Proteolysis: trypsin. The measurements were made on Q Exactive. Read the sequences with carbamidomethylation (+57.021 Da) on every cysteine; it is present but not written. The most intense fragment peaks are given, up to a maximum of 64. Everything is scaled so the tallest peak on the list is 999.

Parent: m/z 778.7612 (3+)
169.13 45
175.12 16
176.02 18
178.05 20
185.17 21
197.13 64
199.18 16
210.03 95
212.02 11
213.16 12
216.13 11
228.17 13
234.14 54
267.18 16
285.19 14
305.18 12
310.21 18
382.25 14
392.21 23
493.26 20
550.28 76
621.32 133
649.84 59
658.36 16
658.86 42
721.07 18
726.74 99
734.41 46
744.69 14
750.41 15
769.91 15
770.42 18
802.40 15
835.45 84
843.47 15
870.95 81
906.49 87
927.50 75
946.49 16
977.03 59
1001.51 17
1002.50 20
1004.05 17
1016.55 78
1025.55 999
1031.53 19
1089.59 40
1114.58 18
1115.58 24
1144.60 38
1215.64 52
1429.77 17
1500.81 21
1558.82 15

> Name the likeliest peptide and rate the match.
GVKPVISDRDFTIATIAGTSASK [secure]

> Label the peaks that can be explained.
  1025.55 y20++
  621.32 y7+
  726.74 y21+++
  906.49 y10+
  835.45 y9+
  870.95 y17++
  1016.55 y20-H2O++
  550.28 y6+
  927.50 y18++
  197.13 int PV
  649.84 b12-NH3++
  977.03 y19++
  234.14 y2+
  734.41 y8+
  169.13 int PV-CO
  1089.59 y21++
  392.21 y4+
  185.17 int VI-CO
  493.26 y5+
  310.21 int PVI
  658.36 b12++
  267.18 b3-H2O+
  750.41 b14++
  769.91 y15++
  382.25 b4+
  285.19 b3+
  228.17 int VK
  213.16 int VI
  305.18 y3+
  216.13 y2-H2O+